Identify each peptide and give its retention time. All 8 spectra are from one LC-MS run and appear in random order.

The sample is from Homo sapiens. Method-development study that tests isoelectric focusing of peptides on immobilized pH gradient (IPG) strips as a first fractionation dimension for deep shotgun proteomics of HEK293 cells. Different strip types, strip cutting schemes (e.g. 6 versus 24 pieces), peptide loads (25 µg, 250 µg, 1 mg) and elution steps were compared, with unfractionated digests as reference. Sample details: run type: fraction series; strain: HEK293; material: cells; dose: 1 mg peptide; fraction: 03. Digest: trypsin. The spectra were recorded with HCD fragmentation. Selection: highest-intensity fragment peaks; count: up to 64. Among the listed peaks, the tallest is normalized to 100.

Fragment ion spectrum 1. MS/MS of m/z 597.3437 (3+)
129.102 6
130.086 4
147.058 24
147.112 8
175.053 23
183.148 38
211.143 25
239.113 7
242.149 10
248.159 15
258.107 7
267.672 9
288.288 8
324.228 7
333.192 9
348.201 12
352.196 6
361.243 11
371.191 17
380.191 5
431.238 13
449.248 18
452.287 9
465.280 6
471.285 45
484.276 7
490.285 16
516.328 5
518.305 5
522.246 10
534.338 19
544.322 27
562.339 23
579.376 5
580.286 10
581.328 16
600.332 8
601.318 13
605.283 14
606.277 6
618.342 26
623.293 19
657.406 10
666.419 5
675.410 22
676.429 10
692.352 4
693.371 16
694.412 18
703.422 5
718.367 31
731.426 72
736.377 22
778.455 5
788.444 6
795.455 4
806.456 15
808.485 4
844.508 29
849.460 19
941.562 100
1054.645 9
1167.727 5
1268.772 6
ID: (carb)-MPLHTIIPLLQELTK
P(correct): 99%
Alternatives: nothing close
Peak labels:
ion	m/z
y8+	941.56
y6+	731.43
y8++	471.29
internal PL-CO	183.15
b6-H2O+	718.37
y7+	844.51
y5+	618.34
internal PL	211.14
a1+	147.06
b1+	175.05
b6+	736.38
b5+	623.29
b7+	849.46
internal PLHT	449.25
y12-H2O++	694.41
internal LQE	371.19
y4+	490.29
internal PLLQE	581.33
y2+	248.16
b5-H2O+	605.28
y5-NH3+	601.32
internal PLH	348.20
y3+	361.24
b4+	522.25
internal LQ	242.15
internal PLLQ	452.29
y9+	1054.65
y1+	147.11
y5-H2O+	600.33
internal HT	239.11
internal IIP	324.23
internal QE	258.11
internal LLQE	484.28
y1-H2O+	129.10
internal LHTI	465.28
internal LHT	352.20
y11+	1268.77
y10+	1167.73
y12++	703.42
y1-NH3+	130.09
y14++	808.49
tR = 191.5 min

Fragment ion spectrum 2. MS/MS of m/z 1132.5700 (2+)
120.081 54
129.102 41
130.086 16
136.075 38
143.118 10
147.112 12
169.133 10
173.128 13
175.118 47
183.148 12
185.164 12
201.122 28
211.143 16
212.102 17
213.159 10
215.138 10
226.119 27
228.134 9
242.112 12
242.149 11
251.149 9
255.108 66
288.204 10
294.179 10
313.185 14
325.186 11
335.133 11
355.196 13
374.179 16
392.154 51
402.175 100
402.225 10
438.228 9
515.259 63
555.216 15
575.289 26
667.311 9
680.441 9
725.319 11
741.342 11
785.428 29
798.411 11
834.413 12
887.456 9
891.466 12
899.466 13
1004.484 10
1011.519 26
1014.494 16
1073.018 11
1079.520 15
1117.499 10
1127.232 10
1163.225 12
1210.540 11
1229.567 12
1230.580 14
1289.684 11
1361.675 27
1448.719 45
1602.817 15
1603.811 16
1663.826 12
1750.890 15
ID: (carb)-PNFISTLSYAIDNPLHYQK
P(correct): 99%
Alternatives: nothing close
Peak labels:
ion	m/z
b3+	402.18
b2+	255.11
b4+	515.26
imm. F	120.08
y12+	1448.72
y1-H2O+	129.10
imm. Y	136.08
y6+	785.43
internal IS	201.12
y11+	1361.68
y4+	575.29
internal NP	212.10
internal PL	211.14
a3+	374.18
y1-NH3+	130.09
y8+	1014.49
y7+	899.47
internal IS-CO	173.13
internal PL-CO	183.15
y1+	147.11
b7-H2O+	798.41
internal NPL	325.19
internal TL	215.14
y3+	438.23
internal LH	251.15
tR = 156.2 min

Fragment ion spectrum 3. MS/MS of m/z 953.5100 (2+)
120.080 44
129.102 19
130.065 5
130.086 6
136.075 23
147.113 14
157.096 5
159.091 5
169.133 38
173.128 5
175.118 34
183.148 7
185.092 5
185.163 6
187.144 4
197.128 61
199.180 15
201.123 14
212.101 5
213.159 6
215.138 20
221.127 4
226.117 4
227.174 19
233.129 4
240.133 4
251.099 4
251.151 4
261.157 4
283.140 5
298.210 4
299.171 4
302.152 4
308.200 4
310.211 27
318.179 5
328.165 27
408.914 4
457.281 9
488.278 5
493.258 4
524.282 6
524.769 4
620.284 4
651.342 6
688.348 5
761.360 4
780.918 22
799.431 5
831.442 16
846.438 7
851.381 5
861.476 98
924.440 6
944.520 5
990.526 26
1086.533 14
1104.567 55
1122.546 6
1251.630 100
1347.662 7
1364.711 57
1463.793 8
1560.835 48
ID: ITMPVIFNEPLSFLQ(deam)R
P(correct): 99%
Alternatives: nothing close
Peak labels:
ion	m/z
y10+	1251.63
y7+	861.48
b2-H2O+	197.13
y11+	1364.71
y9+	1104.57
y13+	1560.84
imm. F	120.08
y1+	175.12
internal PVI	310.21
b3-H2O+	328.17
y8+	990.53
y13++	780.92
b2+	215.14
internal LS	201.12
internal PVIF	457.28
y12+	1463.79
y14++	846.44
internal VI-CO	185.16
internal VI	213.16
b5-H2O+	524.28
y5+	651.34
internal LS-CO	173.13
a3+	318.18
internal IF	261.16
a2+	187.14
tR = 162.2 min

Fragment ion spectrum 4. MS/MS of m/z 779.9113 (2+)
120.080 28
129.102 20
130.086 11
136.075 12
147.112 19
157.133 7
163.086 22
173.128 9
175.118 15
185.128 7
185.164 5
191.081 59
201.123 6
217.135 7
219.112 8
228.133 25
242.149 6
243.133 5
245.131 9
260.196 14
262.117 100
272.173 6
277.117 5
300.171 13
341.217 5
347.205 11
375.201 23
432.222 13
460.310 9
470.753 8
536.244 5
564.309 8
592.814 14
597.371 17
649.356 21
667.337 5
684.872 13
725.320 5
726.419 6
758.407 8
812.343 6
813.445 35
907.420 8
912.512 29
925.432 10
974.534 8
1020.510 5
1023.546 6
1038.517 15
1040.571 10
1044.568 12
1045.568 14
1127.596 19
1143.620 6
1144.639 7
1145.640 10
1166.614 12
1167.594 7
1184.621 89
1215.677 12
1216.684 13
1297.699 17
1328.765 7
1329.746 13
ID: (carb)-FAIGSQVSEHSIIK
P(correct): 99%
Alternatives: nothing close
Peak labels:
ion	m/z
b2+	262.12
y11+	1184.62
b1+	191.08
y7+	813.45
y8+	912.51
imm. F	120.08
internal QV	228.13
b3+	375.20
a1+	163.09
y12++	649.36
y1-H2O+	129.10
y1+	147.11
y10+	1127.60
y5+	597.37
y12+	1297.70
y11++	592.81
y2+	260.20
b4+	432.22
y13++	684.87
y11-H2O+	1166.61
a3+	347.21
y1-NH3+	130.09
y9+	1040.57
internal SI-CO	173.13
y4+	460.31
y10++	564.31
internal AI-CO	157.13
internal AI	185.13
y11-NH3+	1167.59
internal SI	201.12
y9-NH3+	1023.55
internal AIG	242.15
tR = 69.9 min

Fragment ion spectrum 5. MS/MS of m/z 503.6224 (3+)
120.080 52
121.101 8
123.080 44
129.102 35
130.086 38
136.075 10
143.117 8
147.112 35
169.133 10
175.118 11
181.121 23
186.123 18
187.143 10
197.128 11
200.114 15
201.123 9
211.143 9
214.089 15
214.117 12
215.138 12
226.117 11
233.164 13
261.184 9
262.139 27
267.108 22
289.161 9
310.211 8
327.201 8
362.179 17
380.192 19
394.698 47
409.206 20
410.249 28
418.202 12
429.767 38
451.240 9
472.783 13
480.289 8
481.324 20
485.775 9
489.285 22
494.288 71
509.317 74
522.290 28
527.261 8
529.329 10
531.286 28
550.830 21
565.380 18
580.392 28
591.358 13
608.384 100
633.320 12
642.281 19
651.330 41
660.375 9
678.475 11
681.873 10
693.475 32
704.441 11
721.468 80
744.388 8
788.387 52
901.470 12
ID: (carb)-RPLVVIHELFDK
P(correct): 99%
Alternatives: nothing close
Peak labels:
ion	m/z
b5+	608.38
b6+	721.47
b4+	509.32
b8++	494.29
imm. F	120.08
y6+	788.39
y6++	394.70
y5+	651.33
b7++	429.77
y1-NH3+	130.09
y1-H2O+	129.10
y1+	147.11
a6+	693.48
y4+	522.29
a5+	580.39
b3+	410.25
y2+	262.14
internal HE	267.11
b9++	550.83
y3+	409.21
a4+	481.32
internal IHE	380.19
internal IHE-H2O	362.18
b1+	200.11
b5-NH3+	591.36
y5-H2O+	633.32
y7+	901.47
b6-NH3+	704.44
b11++	681.87
internal PL	211.14
b8-NH3++	485.78
y7++	451.24
internal HELF	527.26
internal PLV	310.21
tR = 108.8 min

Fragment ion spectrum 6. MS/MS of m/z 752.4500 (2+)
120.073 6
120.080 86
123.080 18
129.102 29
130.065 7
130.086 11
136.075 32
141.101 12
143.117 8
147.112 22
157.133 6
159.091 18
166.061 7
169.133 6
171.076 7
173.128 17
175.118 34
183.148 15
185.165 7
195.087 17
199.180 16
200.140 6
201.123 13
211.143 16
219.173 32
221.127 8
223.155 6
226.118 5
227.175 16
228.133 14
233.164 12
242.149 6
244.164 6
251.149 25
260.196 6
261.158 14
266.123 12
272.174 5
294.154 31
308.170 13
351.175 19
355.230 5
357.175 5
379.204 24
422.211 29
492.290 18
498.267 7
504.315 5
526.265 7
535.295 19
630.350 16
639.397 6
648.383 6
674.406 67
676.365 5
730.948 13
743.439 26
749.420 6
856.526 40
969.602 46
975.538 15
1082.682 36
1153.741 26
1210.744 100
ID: (carb)-IHGALLILNELVR
P(correct): 99%
Alternatives: nothing close
Peak labels:
ion	m/z
y11+	1210.74
y12++	674.41
y8+	969.60
y7+	856.53
y9+	1082.68
y1+	175.12
b2+	294.15
a1+	129.10
b4+	422.21
y10+	1153.74
y6+	743.44
internal HGAL	379.20
b5+	535.30
b3+	351.18
internal HG	195.09
internal LL-CO	199.18
y5+	630.35
internal LL	227.18
internal LN	228.13
internal HGA	266.12
internal GAL	242.15
internal LN-CO	200.14
b6+	648.38
internal LNE	357.18
internal GALL	355.23
tR = 170.7 min

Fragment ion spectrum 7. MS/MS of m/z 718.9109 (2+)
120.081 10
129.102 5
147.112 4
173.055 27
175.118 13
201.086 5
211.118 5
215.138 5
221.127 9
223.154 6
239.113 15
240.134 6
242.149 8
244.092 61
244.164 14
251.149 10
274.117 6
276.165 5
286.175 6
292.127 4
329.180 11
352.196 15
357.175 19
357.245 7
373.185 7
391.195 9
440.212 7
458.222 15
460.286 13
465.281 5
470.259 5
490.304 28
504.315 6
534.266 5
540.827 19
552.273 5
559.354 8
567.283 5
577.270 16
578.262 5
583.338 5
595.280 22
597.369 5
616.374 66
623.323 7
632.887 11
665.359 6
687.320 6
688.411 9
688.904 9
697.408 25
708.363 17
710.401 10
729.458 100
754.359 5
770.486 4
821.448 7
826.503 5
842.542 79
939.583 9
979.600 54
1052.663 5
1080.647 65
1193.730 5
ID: (carb)-EAITHLLGVALTR
P(correct): 99%
Alternatives: nothing close
Peak labels:
ion	m/z
y7+	729.46
y8+	842.54
y6+	616.37
y10+	1080.65
b2+	244.09
y9+	979.60
y9++	490.30
b1+	173.06
b5+	595.28
y10++	540.83
b3+	357.18
b6+	708.36
b5-H2O+	577.27
internal ITH	352.20
b4+	458.22
internal TH	239.11
y4+	460.29
y1+	175.12
y12++	632.89
a3+	329.18
internal HL	251.15
precursor-NH3++	710.40
y5+	559.35
b4-H2O+	440.21
b7+	821.45
internal AIT	286.18
internal HL-CO	223.15
internal IT	215.14
y2+	276.17
y11++	597.37
internal TH-CO	211.12
a5+	567.28
internal ITHL	465.28
y11+	1193.73
tR = 133.0 min

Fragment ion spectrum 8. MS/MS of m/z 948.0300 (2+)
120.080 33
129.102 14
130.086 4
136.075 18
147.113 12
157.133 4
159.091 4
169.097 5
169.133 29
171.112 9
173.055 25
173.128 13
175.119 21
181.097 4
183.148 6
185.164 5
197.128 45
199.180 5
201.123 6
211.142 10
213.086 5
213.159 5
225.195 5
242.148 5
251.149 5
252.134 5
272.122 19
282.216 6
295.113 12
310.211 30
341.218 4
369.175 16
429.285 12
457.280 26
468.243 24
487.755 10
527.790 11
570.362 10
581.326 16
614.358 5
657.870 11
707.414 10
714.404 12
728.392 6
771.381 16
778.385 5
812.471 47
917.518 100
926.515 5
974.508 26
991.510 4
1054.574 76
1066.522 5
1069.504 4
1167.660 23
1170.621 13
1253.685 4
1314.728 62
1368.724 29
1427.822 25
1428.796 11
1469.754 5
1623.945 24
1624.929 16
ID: (carb)-EVPVIFIHPLNTGLFR
P(correct): 99%
Alternatives: nothing close
Peak labels:
ion	m/z
y8+	917.52
y9+	1054.57
y11+	1314.73
y14++	812.47
internal VP	197.13
imm. F	120.08
internal PVI	310.21
internal VP-CO	169.13
internal PVIF	457.28
y12+	1427.82
b1+	173.06
b4+	468.24
y14+	1623.95
y10+	1167.66
y1+	175.12
b2+	272.12
b3+	369.18
b5+	581.33
y12++	714.40
y11++	657.87
y9++	527.79
internal PL	211.14
internal PVIFI	570.36
internal GL	171.11
internal PL-CO	183.15
b6+	728.39
internal VI-CO	185.16
internal IH	251.15
internal VI	213.16
Likely co-fragmented peptide: AMQAAGQIPATALLPTMTPDGLAVTPTPVPVVGSQMTR (4+), giving b8+ 771.38, y7+ 778.39, y9+ 974.51, y11+ 1170.62, y13+ 1368.72
tR = 149.8 min